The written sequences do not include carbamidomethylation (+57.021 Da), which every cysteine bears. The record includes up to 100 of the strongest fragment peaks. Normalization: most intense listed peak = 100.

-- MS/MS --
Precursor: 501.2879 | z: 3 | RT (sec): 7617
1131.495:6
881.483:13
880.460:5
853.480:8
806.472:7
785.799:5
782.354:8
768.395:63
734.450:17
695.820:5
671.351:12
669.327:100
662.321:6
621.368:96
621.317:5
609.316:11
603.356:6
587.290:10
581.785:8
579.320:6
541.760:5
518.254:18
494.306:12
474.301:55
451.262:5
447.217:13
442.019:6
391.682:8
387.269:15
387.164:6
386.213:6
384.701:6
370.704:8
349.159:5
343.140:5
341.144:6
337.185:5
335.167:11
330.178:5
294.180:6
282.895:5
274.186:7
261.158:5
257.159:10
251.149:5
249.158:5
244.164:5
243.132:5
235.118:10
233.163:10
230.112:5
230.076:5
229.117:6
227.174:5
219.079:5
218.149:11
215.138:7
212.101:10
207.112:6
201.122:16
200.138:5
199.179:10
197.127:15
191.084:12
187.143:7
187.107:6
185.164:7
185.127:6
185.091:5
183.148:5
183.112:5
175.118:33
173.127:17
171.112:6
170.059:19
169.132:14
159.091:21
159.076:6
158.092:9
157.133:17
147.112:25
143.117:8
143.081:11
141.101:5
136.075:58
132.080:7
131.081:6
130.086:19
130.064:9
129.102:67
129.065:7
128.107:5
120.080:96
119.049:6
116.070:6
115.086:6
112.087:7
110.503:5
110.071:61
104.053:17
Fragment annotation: imm R-NH3 = 112.09; imm F = 120.08; y1-NH3 = 158.09; internal SL-CO = 173.13; y1 = 175.12; internal SL-H2O = 183.11; internal SL = 201.12; b2-H2O = 212.10; b2 = 230.11; internal IF-CO = 233.16; y2-NH3 = 257.16; internal IF = 261.16; y2 = 274.19; b6++ = 335.17; b7++ = 384.70; b3 = 386.21; y3 = 387.27; y4 = 474.30; y5-H2O = 603.36; y5 = 621.37; b6 = 669.33; y6 = 734.45; b7 = 768.40; a8 = 853.48; b8 = 881.48
Proposed peptide: TQRPADVIFSLVR
P(correct): 99%
Runners-up: none close
PTMs: none; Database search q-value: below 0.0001; Protein: DNA replication licensing factor MCM7 (MCM7, A0A671XX92); Residues: 655-667; Taxon: Sparus aurata; Stretches of unproven order: T1-Q2, P4-D6

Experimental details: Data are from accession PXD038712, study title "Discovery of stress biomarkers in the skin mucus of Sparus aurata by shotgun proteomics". The material is from Sparus aurata. Recorded for this sample: material: skin mucus; treatment: hypoxia. Enzyme: trypsin. Data were collected on Q Exactive.